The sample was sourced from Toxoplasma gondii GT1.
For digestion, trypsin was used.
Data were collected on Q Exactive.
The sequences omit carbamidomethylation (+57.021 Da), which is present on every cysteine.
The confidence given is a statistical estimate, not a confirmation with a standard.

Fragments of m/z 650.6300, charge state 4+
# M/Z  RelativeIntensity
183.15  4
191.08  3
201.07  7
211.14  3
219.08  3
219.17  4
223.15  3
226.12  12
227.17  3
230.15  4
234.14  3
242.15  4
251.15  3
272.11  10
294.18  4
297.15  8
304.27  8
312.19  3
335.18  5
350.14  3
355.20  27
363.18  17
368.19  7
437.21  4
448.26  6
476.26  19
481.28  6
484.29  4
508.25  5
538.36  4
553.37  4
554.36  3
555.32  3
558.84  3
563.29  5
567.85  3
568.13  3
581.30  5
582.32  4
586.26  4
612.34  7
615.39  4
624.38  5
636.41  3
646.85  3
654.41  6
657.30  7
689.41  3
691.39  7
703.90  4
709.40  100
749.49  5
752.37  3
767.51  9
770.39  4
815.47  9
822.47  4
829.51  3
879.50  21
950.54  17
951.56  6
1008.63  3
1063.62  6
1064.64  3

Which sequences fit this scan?
MSAPQAAITKPLTILLAGIPGAHISK
Reliability: almost certain

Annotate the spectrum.
183.15  PL-28 internal
191.08  a2
201.07  b2-18
211.14  PL internal
219.08  b2
223.15  HI-28 internal
226.12  PQ internal
227.17  IL internal
230.15  TK internal
234.14  y2
242.15  LAG internal
251.15  HI internal
272.11  b3-18
294.18  PLT-18 internal
297.15  APQ internal
312.19  PLT internal
355.20  y7^2+
363.18  PGAH internal
368.19  APQA internal
476.26  PGAHI internal
481.28  PQAAI internal
484.29  y4
538.36  PLTIL internal
555.32  y5
563.29  PGAHIS internal
582.32  PQAAIT internal
586.26  b6
612.34  y6
646.85  b13-18^2+
657.30  b7
691.39  y7-18
709.40  y7
752.37  b8-18
770.39  b8
822.47  y8
879.50  y9
950.54  y10
1063.62  y11

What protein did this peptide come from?
Rhoptry protein ROP15 (TGGT1_211290, S7UKJ6), residues 197 to 222.

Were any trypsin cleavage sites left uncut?
None.

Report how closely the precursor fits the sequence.
That is an error of -0.9 ppm, since the calculated m/z is 650.6306.